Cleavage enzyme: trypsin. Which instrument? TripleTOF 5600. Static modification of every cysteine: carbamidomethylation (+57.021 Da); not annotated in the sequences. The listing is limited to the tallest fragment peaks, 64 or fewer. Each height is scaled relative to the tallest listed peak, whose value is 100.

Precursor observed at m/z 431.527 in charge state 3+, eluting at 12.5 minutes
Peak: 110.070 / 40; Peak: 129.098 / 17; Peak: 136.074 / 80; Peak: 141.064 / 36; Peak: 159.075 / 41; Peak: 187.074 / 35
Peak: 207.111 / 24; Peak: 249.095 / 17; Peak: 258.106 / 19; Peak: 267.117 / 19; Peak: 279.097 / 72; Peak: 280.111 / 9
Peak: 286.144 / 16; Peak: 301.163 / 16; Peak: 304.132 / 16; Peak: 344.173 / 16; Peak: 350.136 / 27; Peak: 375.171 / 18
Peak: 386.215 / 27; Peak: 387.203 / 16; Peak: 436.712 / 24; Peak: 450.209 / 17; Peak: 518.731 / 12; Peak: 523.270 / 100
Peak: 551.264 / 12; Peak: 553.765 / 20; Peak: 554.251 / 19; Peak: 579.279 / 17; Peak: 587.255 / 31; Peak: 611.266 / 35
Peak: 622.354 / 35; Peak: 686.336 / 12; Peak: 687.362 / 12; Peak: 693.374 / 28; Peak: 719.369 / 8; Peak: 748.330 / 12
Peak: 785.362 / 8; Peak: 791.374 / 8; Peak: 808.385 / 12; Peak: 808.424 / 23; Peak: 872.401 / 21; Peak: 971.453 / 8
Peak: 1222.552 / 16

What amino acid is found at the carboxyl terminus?
It is arginine (R).

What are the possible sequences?
ADAYDAVHQM(ox)R [99%]

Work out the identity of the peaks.
y3 (450.209); y4 (587.255); y5 (686.336); y7 (872.401); y7++ (436.712); y9++ (553.765); y10++ (611.266); b2 (187.074); b3 (258.106); b9 (971.453); y3-CH4SO (386.215); y4-CH4SO (523.270); y6-CH4SO (693.374); a2 (159.075); internal DAV (286.144); internal DAY (350.136); H immonium (110.070); Y immonium (136.074)

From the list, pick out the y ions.
y3, y4, y5, y7, y9 and y10.

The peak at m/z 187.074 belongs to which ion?
You are looking at b2 at m/z 187.074, which corresponds to the first 2 residues (AD), charge 1+.

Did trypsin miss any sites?
Zero.